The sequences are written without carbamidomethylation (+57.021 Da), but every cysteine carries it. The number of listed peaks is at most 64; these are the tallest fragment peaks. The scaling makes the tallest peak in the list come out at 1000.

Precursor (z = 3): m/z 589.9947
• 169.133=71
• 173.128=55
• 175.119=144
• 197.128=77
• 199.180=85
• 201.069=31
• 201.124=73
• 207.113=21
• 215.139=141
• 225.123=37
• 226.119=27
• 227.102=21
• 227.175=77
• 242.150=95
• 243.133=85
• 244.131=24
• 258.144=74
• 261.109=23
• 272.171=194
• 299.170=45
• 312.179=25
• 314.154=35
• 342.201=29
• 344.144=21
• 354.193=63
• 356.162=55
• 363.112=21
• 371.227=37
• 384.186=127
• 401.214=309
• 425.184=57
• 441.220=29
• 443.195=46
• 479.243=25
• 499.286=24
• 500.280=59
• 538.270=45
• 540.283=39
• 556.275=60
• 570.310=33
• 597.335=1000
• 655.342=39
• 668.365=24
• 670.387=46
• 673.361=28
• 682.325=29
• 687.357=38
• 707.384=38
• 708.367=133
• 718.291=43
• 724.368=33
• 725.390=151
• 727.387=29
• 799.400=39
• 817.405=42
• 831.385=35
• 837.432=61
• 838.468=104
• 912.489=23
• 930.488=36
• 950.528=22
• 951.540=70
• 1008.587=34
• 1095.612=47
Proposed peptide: ELMSLVSGLLQPVPER
Estimated confidence: 99%
Other contenders: n/a
PTMs: none
Calculated mass: 1766.9601 Da
Organism: Homo sapiens
Measured neutral mass: 1766.962 Da
Identified fragments:
  175.12 y1
  401.21 y3
  500.28 y4
  597.34 y5
  299.17 y5++
  725.39 y6
  838.47 y7
  1008.59 y9
  1095.61 y10
  243.13 b2
  673.36 b6
  817.41 b8
  930.49 b9
  384.19 y3-NH3
  707.38 y6-H2O
  708.37 y6-NH3
  354.19 y6-H2O++
  225.12 b2-H2O
  356.16 b3-H2O
  443.20 b4-H2O
  556.28 b5-H2O
  655.34 b6-H2O
  799.40 b8-H2O
  912.49 b9-H2O
  215.14 a2
  169.13 int(PV-CO)
  173.13 int(SL-CO)
  197.13 int(PV)
  199.18 int(LL-CO)
  201.12 int(SL)
  226.12 int(QP)
  227.10 int(PE)
  227.18 int(LL)
  242.15 int(LQ)
  244.13 int(VSG)
  258.14 int(SGL)
  371.23 int(SGLL)

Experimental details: Biological source: Homo sapiens. The sample: strain: RPTEC/TERT1; material: renal proximal tubular epithelial cells; genotype: APEX2 only; extract: streptavidin enrichment of biotinylated proteins. Digest: trypsin. The instrument used was Q Exactive.